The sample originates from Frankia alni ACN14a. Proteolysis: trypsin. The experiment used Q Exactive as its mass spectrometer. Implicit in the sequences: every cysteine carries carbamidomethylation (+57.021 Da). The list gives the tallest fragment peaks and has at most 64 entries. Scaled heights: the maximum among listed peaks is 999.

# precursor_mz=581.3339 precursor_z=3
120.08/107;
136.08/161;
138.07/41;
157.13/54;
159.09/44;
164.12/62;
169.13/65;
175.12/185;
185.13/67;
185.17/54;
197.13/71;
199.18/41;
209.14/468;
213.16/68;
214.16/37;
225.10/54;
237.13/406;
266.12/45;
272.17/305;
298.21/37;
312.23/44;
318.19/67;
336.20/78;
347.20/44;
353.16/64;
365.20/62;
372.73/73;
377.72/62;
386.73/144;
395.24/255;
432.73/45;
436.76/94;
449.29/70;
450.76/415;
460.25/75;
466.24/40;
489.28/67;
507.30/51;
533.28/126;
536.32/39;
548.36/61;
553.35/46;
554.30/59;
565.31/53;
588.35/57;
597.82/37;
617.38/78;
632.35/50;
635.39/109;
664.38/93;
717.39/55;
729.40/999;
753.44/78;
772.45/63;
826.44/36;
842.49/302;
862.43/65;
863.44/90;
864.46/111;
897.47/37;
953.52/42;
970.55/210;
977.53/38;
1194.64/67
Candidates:
  HVVLVSHQLPVWTAR (0.99)
Formula: C81H128N24O19 | Precursor error: +0.6 ppm | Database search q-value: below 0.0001 | Protein match: Probable phosphoglycerate mutase (Phosphoglyceromutase) (PGAM) (FRAAL0998, Q0RS02) | Location: 159-173 | Species: Frankia alni
Labelled peaks:
175.12	y1
347.20	y3
533.28	y4
632.35	y5
729.40	y6
365.20	y6^2
842.49	y7
970.55	y8
554.30	y9^2
1194.64	y10
597.82	y10^2
753.44	y13^2
237.13	b2
336.20	b3
449.29	b4
548.36	b5
635.39	b6
772.45	b7
386.73	b7^2
450.76	b8^2
507.30	b9^2
953.52	y8-NH3
617.38	b6-H2O
377.72	b7-H2O^2
209.14	a2
169.13	PV-CO internal
185.17	VL-CO internal
197.13	PV internal
213.16	VL internal
225.10	SH internal
266.12	HQ internal
312.23	VVL internal
353.16	SHQ internal
466.24	SHQL internal
159.09	Imm-W